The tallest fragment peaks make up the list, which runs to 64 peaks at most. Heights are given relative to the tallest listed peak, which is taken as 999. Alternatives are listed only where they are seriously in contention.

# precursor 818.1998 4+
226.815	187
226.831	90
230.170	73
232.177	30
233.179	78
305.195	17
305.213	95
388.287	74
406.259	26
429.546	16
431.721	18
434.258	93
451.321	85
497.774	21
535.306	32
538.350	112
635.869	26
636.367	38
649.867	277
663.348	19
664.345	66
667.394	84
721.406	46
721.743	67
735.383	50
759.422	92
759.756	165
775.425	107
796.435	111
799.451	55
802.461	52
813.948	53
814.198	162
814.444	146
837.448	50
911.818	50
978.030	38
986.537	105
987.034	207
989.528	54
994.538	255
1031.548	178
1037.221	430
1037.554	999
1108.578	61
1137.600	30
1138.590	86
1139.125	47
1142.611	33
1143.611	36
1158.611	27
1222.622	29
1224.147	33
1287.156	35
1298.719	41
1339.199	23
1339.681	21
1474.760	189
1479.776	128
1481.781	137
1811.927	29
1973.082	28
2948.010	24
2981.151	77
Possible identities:
1) [TMTpro]-ETEAMK[TMTpro]PYNGK[TMTpro]NPTEESK[TMTpro], probability 99%
PTMs: a TMTpro tag on the N-terminus, a TMTpro tag on K6, a TMTpro tag on K11 and a TMTpro tag on K18; Molecular formula: C118[13C]28H237N27[15N]8O45S; Protein's organism: Bdellovibrio bacteriovorus; Precursor neutral mass: 3268.770 Da
Identified fragments: 649.867 = b_6++, 994.538 = y_6, 987.034 = y_12++ M+1, 759.756 = b_12+++ M+1, 814.198 = prec-NH3++++ M+1, 814.444 = prec-NH3++++ M+2, 538.350 = y_2, 796.435 = y_4, 986.537 = y_12++, 305.213 = cleaved tag, 434.258 = b_1, 759.422 = b_12+++, 451.321 = y_1, 667.394 = y_3, 721.743 = b_11+++ M+1, 664.345 = b_3, 1108.578 = y_7, 799.451 = y_9++, 813.948 = prec-NH3++++, 735.383 = b_4, 721.406 = b_11+++, 1298.719 = b_6, 978.030 = y_12-NH3++, 535.306 = b_2, 406.259 = a_1, 497.774 = y_6++

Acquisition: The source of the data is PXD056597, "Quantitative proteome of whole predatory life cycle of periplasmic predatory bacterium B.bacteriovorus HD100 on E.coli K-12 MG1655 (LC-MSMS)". Organism: Bdellovibrio bacteriovorus HD100. Sample conditions: strain: HD100 and K-12 MG1655; material: cell pellet; genotype: wild type; medium: Ca/HEPES buffer. Enzyme used for proteolysis: trypsin. Recorded on Orbitrap Fusion Lumos.